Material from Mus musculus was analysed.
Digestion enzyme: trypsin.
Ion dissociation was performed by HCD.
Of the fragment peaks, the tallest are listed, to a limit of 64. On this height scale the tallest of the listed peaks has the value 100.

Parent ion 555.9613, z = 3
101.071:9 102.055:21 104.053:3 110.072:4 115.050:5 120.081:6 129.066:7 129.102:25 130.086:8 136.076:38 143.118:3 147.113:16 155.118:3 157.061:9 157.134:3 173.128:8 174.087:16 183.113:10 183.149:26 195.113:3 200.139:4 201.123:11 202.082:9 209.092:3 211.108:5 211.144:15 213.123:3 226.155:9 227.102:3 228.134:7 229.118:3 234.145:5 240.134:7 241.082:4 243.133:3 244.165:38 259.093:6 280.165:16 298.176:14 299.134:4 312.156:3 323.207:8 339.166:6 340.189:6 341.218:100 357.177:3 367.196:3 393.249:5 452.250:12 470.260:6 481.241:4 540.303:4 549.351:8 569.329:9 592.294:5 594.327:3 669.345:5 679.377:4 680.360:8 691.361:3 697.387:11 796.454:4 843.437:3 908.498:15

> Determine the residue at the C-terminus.
K, lysine.

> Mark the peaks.
y3 341.218
y2 244.165
int. PL-CO 183.149
y1-H2O 129.102
E immonium 102.055
int. SPL-H2O 280.165
y1 147.113
a2 174.087
int. PL 211.144
int. SPL 298.176
y4-H2O 452.250
int. LS 201.123
y6 697.387
int. LS-H2O 183.113
y2-H2O 226.155
b2 202.082
y5 569.329
Q immonium 101.071
y6-NH3 680.360
int. LS-CO 173.128
y1-NH3 130.086
y3-H2O 323.207
int. VQ 228.134
int. EE 259.093
y6-H2O++ 340.189
y4 470.260
int. EVQ-H2O 339.166
int. PLSIEE 669.345
int. EV-H2O 211.108
y7 796.454
int. PLSIE 540.303
b5-H2O 481.241
int. VQ-CO 200.139
y6-H2O 679.377
int. EE-H2O 241.082
b3 299.134
b6-H2O 594.327
int. EV 229.118
int. EVQ 357.177
int. PP 195.113
int. IE 243.133
int. EP 227.102
int. EP-H2O 209.092

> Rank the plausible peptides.
NSPLSIEEVQVEPPK
How sure: near certain

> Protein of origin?
Alcohol dehydrogenase 6A (class V) (Adh6a, E9Q5Z6), residues 19 to 33.